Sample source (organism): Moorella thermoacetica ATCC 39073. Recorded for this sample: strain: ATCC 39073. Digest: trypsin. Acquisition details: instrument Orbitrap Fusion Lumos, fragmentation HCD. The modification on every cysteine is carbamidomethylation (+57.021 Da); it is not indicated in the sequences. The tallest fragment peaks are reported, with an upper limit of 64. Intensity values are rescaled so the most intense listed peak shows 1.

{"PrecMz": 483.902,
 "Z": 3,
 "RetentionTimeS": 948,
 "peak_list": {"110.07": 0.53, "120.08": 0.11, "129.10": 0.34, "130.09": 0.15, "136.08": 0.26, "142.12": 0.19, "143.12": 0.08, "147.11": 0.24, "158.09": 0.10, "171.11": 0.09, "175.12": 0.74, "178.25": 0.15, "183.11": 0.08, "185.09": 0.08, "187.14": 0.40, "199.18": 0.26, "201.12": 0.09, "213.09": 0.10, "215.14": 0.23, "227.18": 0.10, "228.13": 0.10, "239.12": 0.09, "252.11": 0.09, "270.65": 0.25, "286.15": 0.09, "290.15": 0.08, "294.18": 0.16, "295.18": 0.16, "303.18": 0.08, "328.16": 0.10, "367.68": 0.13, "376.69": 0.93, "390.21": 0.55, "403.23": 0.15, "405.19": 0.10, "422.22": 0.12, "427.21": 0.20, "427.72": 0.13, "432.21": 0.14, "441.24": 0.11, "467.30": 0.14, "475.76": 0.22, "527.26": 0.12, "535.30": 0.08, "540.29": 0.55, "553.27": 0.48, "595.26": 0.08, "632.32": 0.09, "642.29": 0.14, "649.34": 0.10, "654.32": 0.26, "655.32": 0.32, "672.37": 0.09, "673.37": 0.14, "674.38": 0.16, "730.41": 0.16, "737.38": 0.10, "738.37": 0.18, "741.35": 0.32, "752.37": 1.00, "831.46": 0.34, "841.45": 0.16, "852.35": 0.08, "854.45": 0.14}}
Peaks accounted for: 110.07 is immonium H | 136.08 is immonium Y | 158.09 is y1-17 | 175.12 is y1 | 228.13 is b2 | 286.15 is y2-17 | 303.18 is y2 | 390.21 is y3 | 422.22 is b4 | 535.30 is b5 | 553.27 is y4 | 632.32 is b6-17 | 649.34 is b6 | 654.32 is y5
Leading candidate: INHGINM(ox)TYSQR, probability 99%
Modifications: oxidation on M7
Molecular formula: C60H96N20O20S
Explained intensity: 26%
Backbone bonds with an ion: 9 of 11
Termini: one end was not made by the enzyme
Order taken from the database: I1-N2, H3-G4